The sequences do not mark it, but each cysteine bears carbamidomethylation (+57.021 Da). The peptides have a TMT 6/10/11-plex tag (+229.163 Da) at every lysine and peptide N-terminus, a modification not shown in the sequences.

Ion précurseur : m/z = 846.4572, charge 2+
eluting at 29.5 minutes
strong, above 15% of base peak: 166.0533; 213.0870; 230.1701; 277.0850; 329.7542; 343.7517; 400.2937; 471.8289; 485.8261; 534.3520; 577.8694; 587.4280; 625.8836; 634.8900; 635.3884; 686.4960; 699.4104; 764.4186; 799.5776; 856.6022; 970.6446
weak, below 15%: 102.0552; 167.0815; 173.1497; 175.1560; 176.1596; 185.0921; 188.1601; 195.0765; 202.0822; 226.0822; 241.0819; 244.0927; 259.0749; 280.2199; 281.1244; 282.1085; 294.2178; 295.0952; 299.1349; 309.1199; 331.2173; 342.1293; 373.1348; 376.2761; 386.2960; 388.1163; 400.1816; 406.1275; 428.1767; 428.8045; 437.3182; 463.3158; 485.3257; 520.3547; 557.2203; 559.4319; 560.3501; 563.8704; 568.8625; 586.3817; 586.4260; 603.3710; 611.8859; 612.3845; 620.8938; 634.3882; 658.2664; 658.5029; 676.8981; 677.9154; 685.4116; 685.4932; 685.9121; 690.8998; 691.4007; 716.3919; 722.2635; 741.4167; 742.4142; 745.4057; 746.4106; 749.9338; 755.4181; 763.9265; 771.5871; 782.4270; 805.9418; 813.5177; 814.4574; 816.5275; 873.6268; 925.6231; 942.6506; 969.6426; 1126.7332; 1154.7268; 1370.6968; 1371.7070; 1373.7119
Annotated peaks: 485.8261: b5++, 970.6446: b5, 230.1701: intact tag, 587.4280: b1, 635.3884: b8++ M+1, 166.0533: y1, 634.8900: b8++, 686.4960: b2, 577.8694: b7++, 699.4104: b9++, 277.0850: y2-H2O, 799.5776: b3, 625.8836: b8-H2O++, 856.6022: b4, 534.3520: b6++, 763.9265: b10++, 428.1767: internal PSNE, 299.1349: internal NPS, 557.2203: internal PSNEE, 658.5029: a2, 244.0927: internal NE, 814.4574: precursor-CH4SO++, 658.2664: y6-CH4SO, 559.4319: a1, 568.8625: b7-H2O++, 755.4181: b10-NH3++, 373.1348: internal NEE, 942.6506: a5, 281.1244: internal NPS-H2O, 722.2635: y6, 1126.7332: a7, 771.5871: a3, 102.0552: immonium E, 185.0921: internal PS, 226.0822: internal NE-H2O, 406.1275: y3-H2O, 1154.7268: b7, 167.0815: internal PS-H2O, 690.8998: b9-NH3++, 295.0952: y2, 202.0822: internal SN
Interpretation: KVLGNPSNEEM[Oxidation] (0.99)
PTMs: oxidation on M11
Chemical formula: C66[13C]8H124N16[15N]2O24S
Calculated mass: 1690.8966 Da
Mass error: +1.9 ppm
Share of listed intensity explained: 63%
Organism: Mus musculus
Termini: one end was not made by the enzyme

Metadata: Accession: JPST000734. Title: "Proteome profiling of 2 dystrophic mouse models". The sample originates from Mus musculus. Conditions of this sample: strain: C57BL/6 background; material: tibialis anterior muscle; health: mixed: healthy and Duchenne muscular dystrophy models; multiplexed genotypes: wild type, mdx, mdx52 (3 mice each); fraction: IEF fraction 64. Protease for the digest: trypsin. Data were collected with HCD fragmentation on Q Exactive.